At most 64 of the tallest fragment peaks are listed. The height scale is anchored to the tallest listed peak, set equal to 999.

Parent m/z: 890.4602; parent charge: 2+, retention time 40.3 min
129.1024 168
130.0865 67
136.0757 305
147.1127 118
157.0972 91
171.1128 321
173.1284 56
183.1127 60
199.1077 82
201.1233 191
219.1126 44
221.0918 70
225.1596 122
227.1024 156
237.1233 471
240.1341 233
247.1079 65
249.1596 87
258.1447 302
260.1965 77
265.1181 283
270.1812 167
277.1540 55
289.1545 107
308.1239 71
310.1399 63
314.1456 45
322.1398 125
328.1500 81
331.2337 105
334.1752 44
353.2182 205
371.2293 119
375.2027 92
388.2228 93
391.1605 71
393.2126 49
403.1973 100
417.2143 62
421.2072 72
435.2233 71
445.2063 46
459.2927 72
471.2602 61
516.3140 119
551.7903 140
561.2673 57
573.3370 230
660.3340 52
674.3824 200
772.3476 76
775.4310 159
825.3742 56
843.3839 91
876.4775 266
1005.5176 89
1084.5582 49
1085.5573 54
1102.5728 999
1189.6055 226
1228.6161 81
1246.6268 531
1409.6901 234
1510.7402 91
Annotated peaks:
147.11,y1 +K
260.20,y2 +L
331.23,y3 +A
459.29,y4 +Q
516.31,y5 +G
573.34,y6 +G
674.38,y7 +T
775.43,y8 +T
876.48,y9 +T
1005.52,y10 +E
1102.57,y11 +P
551.79,y11²⁺
1189.61,y12 +S
1246.63,y13 +G
1409.69,y14 +Y
1510.74,y15 +T
171.11,b2 +IG
270.18,b3 +V
371.23,b4 +T
129.10,y1-H2O
130.09,y1-NH3
1084.56,y11-H2O
1228.62,y13-H2O
353.22,b4-H2O
660.33,b7-H2O
157.10,internal-GV
173.13,internal-VT-CO
183.11,internal-VT-H2O
199.11,internal-PE-CO
201.12,internal-VT
221.09,internal-YG
227.10,internal-PE
237.12,internal-TY-CO
240.13,internal-GVT-H2O
247.11,internal-TY-H2O
258.14,internal-GVT
265.12,internal-TY
308.12,internal-YGS
310.14,internal-PET-H2O
314.15,internal-GGQA
322.14,internal-TYG
328.15,internal-PET
421.21,internal-GVTY
136.08,imm Y
1085.56,y11-H2O 13C
Potential peptides: {"IGVTYGSPETTTGGQALK": "99%"}
Theoretical neutral mass: 1778.9050 Da | Precursor error: +0.5 ppm | Bonds covered: 16 of 17 | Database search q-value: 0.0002 | Protein match: Protein RecA (recA, Q31RD9) | Protein positions: 204-221 | Organism: Synechococcus elongatus

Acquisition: Origin (species): Synechococcus elongatus PCC 7942 = FACHB-805. Recorded for this sample: strain: PCC 7942; material: isolated thylakoid membranes; genotype: wild type; medium: BG11; treatment: growth light (40 µmol photons m-2 s-1); time: 14 days. The protease used was trypsin. Instrument | Q Exactive.